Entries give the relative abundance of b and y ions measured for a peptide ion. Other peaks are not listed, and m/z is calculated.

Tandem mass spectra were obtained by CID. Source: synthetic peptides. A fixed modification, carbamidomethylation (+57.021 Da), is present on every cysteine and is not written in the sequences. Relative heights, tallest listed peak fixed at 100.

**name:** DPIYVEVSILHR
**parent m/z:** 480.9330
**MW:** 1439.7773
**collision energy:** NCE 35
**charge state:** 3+
m/z  INTENSITY (%)  annotation
156.593  1  y2++
175.119  3  y1
213.087  11  b2
213.135  11  y3++
269.677  2  y4++
312.178  11  y2
313.193  7  y5++
326.171  22  b3
362.727  13  y6++
425.262  21  y3
427.248  18  y7++
476.782  1  y8++
489.234  5  b4
538.346  7  y4
558.314  100  y9++
588.303  4  b5
614.856  58  y10++
625.378  13  y5
633.840  3  b11++
663.382  4  y11++
717.345  6  b6
724.446  8  y6
816.414  4  b7
853.489  4  y7
903.446  3  b8
952.557  1  y8
1016.530  1  b9
1115.621  1  y9
1129.614  1  b10

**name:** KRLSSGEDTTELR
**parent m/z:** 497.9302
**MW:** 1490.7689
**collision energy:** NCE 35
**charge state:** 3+
m/z  INTENSITY (%)  annotation
143.105  1  b2++
175.119  13  y1
209.126  3  y3++
243.163  1  b4++
259.650  3  y4++
285.203  6  b2
286.679  3  b5++
288.203  100  y2
310.174  5  y5++
315.190  4  b6++
367.688  3  y6++
379.711  37  b7++
398.287  3  b3
417.246  44  y3
432.209  3  y7++
437.225  80  b8++
460.720  4  y8++
487.749  25  b9++
504.236  3  y9++
518.293  80  y4
538.273  15  b10++
572.352  7  b5
602.794  55  b11++
604.294  8  y11++
619.341  86  y5
629.373  11  b6
659.336  13  b12++
682.344  52  y12++
734.368  57  y6
758.416  18  b7
863.411  4  y7
873.442  6  b8
920.432  4  y8
974.490  1  b9
1007.464  1  y9
1075.538  1  b10
1094.496  1  y10
1204.580  1  b11
1207.580  1  y11

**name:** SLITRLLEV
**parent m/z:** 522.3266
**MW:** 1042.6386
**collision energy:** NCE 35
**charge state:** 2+
m/z  INTENSITY (%)  annotation
201.123  13  b2
247.129  24  y2
314.207  6  b3
315.203  1  y5++
360.213  8  y3
365.727  1  y6++
399.266  5  b7++
415.255  3  b4
422.269  17  y7++
463.787  99  b8++
473.297  5  y4
571.356  8  b5
629.398  4  y5
684.440  15  b6
730.446  23  y6
797.524  100  b7
843.530  32  y7
926.567  26  b8

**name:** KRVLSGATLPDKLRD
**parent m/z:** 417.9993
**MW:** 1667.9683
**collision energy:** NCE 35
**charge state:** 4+
m/z  INTENSITY (%)  annotation
134.045  1  y1
143.105  1  b2++
192.640  1  b3++
202.119  1  y3++
214.475  1  b6+++
216.122  2  y5+++
248.473  1  y6+++
249.182  5  b4++
266.166  22  y4++
285.203  11  b2
286.168  1  y7+++
290.146  6  y2
292.698  3  b5++
309.531  1  b9+++
319.850  2  y8+++
321.208  1  b6++
343.529  6  y9+++
356.727  28  b7++
362.536  2  y10+++
372.206  83  y6++
384.272  3  b3
391.547  31  y11+++
403.230  38  y3
407.251  12  b8++
428.748  18  y7++
429.242  18  y12+++
460.617  1  b13+++
462.265  2  y13+++
463.793  21  b9++
479.272  68  y8++
497.356  6  b4
512.651  32  b14+++
514.298  15  y14+++
514.790  77  y9++
531.325  16  y4
543.301  100  y10++
569.833  19  b11++
584.388  3  b5
586.817  78  y11++
633.880  2  b12++
641.409  1  b6
643.359  4  y12++
646.352  12  y5
690.422  1  b13++
692.893  1  y13++
712.446  2  b7
743.405  34  y6
768.473  1  b14++
813.494  1  b8
856.489  1  y7
926.578  1  b9
957.536  1  y8
1028.573  1  y9
1172.627  1  y11

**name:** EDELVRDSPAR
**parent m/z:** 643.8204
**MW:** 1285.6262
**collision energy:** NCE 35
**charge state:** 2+
m/z  INTENSITY (%)  annotation
245.077  1  b2
246.156  1  y2
273.138  1  y5++
343.209  3  y3
351.188  1  y6++
371.690  1  b6++
374.119  2  b3
400.722  3  y7++
430.241  49  y4
457.264  13  y8++
487.203  1  b4
521.246  1  b9++
521.786  100  y9++
545.268  7  y5
556.765  1  b10++
579.299  17  y10++
586.272  1  b5
701.369  1  y6
742.373  4  b6
800.437  1  y7
857.400  43  b7
913.521  1  y8
944.432  4  b8
1041.485  1  b9
1042.564  3  y9
1112.522  8  b10
1157.591  1  y10

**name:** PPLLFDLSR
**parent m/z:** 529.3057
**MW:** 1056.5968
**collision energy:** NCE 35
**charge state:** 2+
m/z  INTENSITY (%)  annotation
175.119  3  y1
195.113  2  b2
262.151  2  y2
308.197  8  b3
319.169  1  y5++
375.235  46  y3
421.281  14  b4
432.253  1  y7++
480.779  100  y8++
490.262  11  y4
568.349  3  b5
637.330  45  y5
683.376  43  b6
750.414  42  y6
796.460  2  b7
863.499  26  y7
883.492  3  b8
960.551  38  y8

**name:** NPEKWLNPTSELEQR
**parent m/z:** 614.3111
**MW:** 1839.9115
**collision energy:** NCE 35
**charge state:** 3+
m/z  INTENSITY (%)  annotation
175.119  1  y1
212.103  5  b2
216.614  1  y3++
235.124  1  b4++
273.156  1  y4++
303.178  18  y2
328.164  1  b5++
341.146  10  b3
381.193  4  y6++
384.706  3  b6++
431.717  1  y7++
432.220  33  y3
441.727  8  b7++
469.241  5  b4
480.243  95  y8++
490.253  11  b8++
537.265  38  y9++
540.777  49  b9++
545.304  30  y4
584.293  10  b10++
593.807  12  y10++
648.815  17  b11++
655.320  6  b5
674.347  24  y5
686.846  7  y11++
705.357  14  b12++
750.894  14  y12++
761.379  100  y6
768.404  26  b6
815.415  19  y13++
833.907  3  b14++
862.427  11  y7
863.942  9  y14++
882.447  52  b7
959.479  28  y8
979.500  1  b8
1073.522  3  y9
1080.547  1  b9
1167.579  1  b10
1296.622  1  b11
1538.749  1  b13

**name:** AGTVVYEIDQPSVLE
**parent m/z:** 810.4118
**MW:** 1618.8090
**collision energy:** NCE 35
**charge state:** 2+
m/z  INTENSITY (%)  annotation
230.114  1  b3
261.145  10  y2
329.182  1  b4
360.213  1  y3
428.250  6  b5
447.245  1  y4
544.298  95  y5
591.314  8  b6
672.356  16  y6
720.356  18  b7
787.383  34  y7
833.440  20  b8
900.467  29  y8
948.467  14  b9
1029.510  14  y9
1076.526  100  b10
1173.579  1  b11
1192.573  13  y10
1260.611  3  b12
1291.642  3  y11
1359.679  44  b13
1390.710  1  y12
1472.763  3  b14